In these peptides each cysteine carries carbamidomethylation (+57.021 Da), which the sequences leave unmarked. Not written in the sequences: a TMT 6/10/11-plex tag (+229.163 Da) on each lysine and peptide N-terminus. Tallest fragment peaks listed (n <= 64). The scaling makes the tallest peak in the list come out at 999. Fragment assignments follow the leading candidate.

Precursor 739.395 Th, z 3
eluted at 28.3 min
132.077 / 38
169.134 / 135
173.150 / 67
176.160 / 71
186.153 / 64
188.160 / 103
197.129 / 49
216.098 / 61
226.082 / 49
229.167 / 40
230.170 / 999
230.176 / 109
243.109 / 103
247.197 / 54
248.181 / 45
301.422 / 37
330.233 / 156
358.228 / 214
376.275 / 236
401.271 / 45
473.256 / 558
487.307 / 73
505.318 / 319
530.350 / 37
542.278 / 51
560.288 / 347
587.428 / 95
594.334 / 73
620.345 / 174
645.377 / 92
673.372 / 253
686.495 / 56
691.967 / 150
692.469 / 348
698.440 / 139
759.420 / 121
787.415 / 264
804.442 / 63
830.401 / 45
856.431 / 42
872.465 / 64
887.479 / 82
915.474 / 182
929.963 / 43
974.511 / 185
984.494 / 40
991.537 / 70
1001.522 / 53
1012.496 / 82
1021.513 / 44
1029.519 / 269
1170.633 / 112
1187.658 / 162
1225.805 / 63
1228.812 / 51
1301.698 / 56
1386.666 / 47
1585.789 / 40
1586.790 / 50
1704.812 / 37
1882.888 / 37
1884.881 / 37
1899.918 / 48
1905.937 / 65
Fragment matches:
376.28 → y(1)+ +K
505.32 → y(2)+ +E
620.35 → y(3)+ +D
991.54 → y(6)+ +SQR
1187.66 → y(8)+ +PV
594.33 → y(8)++
1301.70 → y(9)+ +N
872.47 → y(13)++
358.23 → b(1)+ +Q
473.26 → b(2)+ +D
560.29 → b(3)+ +S
673.37 → b(4)+ +L
787.42 → b(5)+ +N
915.47 → b(6)+ +Q
1029.52 → b(7)+ +N
856.43 → b(13)++
487.31 → y(2)-H2O+
759.42 → y(4)-NH3+
887.48 → y(5)-NH3+
974.51 → y(6)-NH3+
1170.63 → y(8)-NH3+
542.28 → b(3)-H2O+
1012.50 → b(7)-NH3+
330.23 → a(1)+
645.38 → a(4)+
1001.52 → a(7)+
169.13 → int(PV-CO)
197.13 → int(PV)
216.10 → int(SQ)
243.11 → int(NQ)
230.17 → cleaved tag
Best candidate: QDSLNQNPVSQRDEK - confident
Chemical formula: C86[13C]8H156N26[15N]2O33 | Calculated mass: 2215.1599 Da | Cleavages seen: 11 of 14 | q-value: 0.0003 | Residues whose order the peaks leave open: P8-V9, S10-R12

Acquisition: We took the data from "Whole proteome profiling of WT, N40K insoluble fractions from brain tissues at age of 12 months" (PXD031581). Material from Mus musculus was analysed. Enzyme used for proteolysis: trypsin. Mass spectrometer: Q Exactive HF. Fragmentation method: HCD.